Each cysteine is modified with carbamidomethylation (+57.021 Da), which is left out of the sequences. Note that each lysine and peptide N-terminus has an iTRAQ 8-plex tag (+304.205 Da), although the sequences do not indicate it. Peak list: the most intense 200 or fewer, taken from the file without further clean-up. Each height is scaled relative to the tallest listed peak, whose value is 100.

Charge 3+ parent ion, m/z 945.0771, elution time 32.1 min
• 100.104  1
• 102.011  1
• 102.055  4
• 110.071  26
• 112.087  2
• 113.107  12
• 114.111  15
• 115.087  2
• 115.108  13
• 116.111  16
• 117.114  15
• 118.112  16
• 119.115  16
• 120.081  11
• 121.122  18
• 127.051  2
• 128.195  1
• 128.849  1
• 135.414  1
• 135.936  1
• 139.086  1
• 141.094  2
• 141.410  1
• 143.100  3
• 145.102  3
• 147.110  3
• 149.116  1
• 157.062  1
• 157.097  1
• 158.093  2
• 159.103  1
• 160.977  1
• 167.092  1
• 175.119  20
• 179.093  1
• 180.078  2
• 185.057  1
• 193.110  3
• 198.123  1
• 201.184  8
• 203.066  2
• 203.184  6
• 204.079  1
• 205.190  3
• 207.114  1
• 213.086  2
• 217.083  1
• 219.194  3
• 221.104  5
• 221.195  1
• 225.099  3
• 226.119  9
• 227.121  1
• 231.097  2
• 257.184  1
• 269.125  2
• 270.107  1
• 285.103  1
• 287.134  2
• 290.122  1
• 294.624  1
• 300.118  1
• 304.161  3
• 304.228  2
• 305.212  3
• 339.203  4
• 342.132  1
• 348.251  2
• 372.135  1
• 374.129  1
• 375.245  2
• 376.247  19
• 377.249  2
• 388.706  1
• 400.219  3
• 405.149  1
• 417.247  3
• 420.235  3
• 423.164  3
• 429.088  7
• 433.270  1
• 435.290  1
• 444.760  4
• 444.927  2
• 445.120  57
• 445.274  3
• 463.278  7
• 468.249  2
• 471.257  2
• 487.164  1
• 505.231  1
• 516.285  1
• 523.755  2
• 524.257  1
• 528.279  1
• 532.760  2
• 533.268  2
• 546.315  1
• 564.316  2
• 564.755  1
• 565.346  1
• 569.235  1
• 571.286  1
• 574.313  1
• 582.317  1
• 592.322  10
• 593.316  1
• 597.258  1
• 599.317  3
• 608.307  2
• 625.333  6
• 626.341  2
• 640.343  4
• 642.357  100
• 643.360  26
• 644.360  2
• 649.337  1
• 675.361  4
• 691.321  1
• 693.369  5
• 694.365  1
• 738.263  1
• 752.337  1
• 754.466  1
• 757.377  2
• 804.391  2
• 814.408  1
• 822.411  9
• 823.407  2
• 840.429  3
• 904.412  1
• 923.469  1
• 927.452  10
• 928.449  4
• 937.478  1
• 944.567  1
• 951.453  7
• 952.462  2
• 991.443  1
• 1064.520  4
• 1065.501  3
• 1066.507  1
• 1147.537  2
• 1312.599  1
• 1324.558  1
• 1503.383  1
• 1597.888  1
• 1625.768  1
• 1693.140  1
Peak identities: y(1) 175.119; y(2) 304.161; y(3) 417.247; y(5) 642.357; y(6) 757.377; y(7) 904.412; y(8) 991.443; y(9)(2+) 564.755; b(1) 376.247; b(2) 463.278; b(3) 592.322; b(4) 693.369; b(5) 822.411; b(6) 951.453; b(7) 1065.501; b(10) 1324.558; y(1)-NH3 158.093; y(2)-NH3 287.134; y(3)-NH3 400.219; y(4)-NH3 528.279; y(5)-NH3 625.333; y(7)-CH4SO 840.429; y(8)-CH4SO 927.452; y(9)-CH4SO 1064.520; y(9)-CH4SO(2+) 532.760; b(2)-H2O 445.274; b(3)-H2O 574.313; b(4)-H2O 675.361; b(5)-H2O 804.391; a(1) 348.251; a(2) 435.290; a(3) 564.316; a(6) 923.469; SD-H2O internal 185.057; PQ-CO internal 198.123; SD internal 203.066; DP internal 213.086; SE internal 217.083; HS internal 225.099; PQ internal 226.119; ET internal 231.097; M(ox)H internal 285.103; PQL internal 339.203; M(ox)HS internal 372.135; NGSD internal 374.129; PQLE internal 468.249; HSM(ox)D internal 487.164; immonium E 102.055; immonium H 110.071; immonium R-NH3 112.087; tag ion 305.212; reporter 113.107; reporter 114.111; reporter 115.108; reporter 116.111; reporter 117.114; reporter 118.112; reporter 119.115; reporter 121.122; PQ internal+i 227.121; b(1)+i 377.249; y(9)-CH4SO(2+)+i 533.268; b(3)+i 593.316; y(5)-NH3+i 626.341; y(5)+i 643.360; y(5)+2i 644.360; b(4)+i 694.365; b(5)+i 823.407; y(8)-CH4SO+i 928.449; b(6)+i 952.462; b(7)+i 1066.507
Top hit: ASETEENGSDSFM(ox)HSM(ox)DPQLER, almost certain
PTMs: oxidation on M13 and oxidation on M16; Explained intensity: 70%; Cleavages seen: 16 of 21; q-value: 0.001; Protein: Dynamin-1 (Dnm1, P21575); Observed mass: 2832.209 Da; Order not fixed by the main ion series: G8-D10, S11-M13, P18-Q19

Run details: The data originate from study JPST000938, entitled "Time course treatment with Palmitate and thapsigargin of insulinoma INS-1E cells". Sample species: Rattus rattus. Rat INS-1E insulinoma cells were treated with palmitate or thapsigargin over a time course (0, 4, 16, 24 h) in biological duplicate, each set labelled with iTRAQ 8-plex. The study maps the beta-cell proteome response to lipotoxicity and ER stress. Sample details: material: INS-1E insulinoma cells; strain: INS-1E. The sample was digested using trypsin. Acquired on LTQ Orbitrap Velos with HCD.